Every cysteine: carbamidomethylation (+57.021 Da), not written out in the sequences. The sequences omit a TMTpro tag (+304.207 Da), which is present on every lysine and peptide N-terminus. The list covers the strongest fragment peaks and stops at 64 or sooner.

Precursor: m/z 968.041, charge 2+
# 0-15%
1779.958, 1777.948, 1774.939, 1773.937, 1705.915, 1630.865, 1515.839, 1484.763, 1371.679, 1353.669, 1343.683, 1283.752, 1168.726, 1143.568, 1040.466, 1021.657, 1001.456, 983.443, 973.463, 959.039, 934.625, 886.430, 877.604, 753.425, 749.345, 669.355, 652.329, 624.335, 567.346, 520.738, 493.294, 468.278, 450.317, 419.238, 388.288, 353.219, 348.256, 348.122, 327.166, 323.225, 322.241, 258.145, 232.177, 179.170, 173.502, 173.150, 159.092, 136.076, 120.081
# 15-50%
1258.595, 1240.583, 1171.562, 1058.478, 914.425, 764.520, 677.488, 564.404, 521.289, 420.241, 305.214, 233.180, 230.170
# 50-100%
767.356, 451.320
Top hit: DTMDFSGLSLIK
Confidence: 99%
Also possible: none close
Modified residues: only the fixed ones
Monoisotopic mass: 1934.0680 Da
Cleavages seen: 11 of 11
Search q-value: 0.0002
From protein: Huntingtin-interacting protein 1-related protein (Hip1r, Q99PW9)
Location: 975-986
Protein's organism: Rattus norvegicus
Precursor neutral mass: 1934.067 Da
Order not fixed by the main ion series: none
Ion assignments: 120.081 (imm(F)), 258.145 (internal SGL), 305.214 (cleaved tag), 348.122 (internal TMD), 420.241 (b1), 451.320 (y1), 493.294 (a2), 521.289 (b2), 564.404 (y2), 624.335 (a3), 652.329 (b3), 677.488 (y3), 749.345 (b4-18), 764.520 (y4), 767.356 (b4), 877.604 (y5), 886.430 (a5), 914.425 (b5), 934.625 (y6), 959.039 (p-18^2), 973.463 (a6), 983.443 (b6-18), 1001.456 (b6), 1021.657 (y7), 1040.466 (b7-18), 1058.478 (b7), 1143.568 (a8), 1168.726 (y8), 1171.562 (b8), 1240.583 (b9-18), 1258.595 (b9), 1283.752 (y9), 1343.683 (a10), 1353.669 (b10-18), 1371.679 (b10), 1484.763 (b11), 1515.839 (y11)

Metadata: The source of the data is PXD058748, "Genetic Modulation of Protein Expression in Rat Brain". The sample comes from Rattus norvegicus. Protease used: trypsin. Setup: Orbitrap Fusion, HCD.